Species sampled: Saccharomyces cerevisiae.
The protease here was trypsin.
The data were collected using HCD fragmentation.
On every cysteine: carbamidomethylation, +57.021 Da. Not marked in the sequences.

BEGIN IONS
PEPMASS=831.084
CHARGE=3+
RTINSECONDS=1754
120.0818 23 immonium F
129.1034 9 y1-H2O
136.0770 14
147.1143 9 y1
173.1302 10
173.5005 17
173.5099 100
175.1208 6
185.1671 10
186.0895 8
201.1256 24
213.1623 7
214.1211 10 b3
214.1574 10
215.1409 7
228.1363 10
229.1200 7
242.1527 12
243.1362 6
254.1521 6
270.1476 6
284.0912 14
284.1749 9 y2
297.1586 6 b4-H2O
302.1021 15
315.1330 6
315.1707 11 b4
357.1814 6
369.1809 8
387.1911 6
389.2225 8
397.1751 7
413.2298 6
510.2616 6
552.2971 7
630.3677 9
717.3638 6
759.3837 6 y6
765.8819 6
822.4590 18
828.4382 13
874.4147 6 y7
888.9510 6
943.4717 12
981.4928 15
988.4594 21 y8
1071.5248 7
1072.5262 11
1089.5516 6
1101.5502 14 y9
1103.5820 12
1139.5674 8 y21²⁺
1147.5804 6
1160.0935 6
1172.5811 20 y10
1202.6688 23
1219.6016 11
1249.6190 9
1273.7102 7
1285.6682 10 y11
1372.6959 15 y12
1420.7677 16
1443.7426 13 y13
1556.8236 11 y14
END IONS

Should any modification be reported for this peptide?
None.

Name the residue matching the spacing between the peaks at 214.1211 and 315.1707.
The spacing of 101.0496 matches threonine (T), whose residue mass is 101.0477.

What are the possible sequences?
GGVTSSSMEVLASLALNDNDFVHK - 0.99

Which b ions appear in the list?
b3 and b4.

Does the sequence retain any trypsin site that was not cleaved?
There are none.

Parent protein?
NAD-specific glutamate dehydrogenase (GDH2, P33327), residues 920 to 943.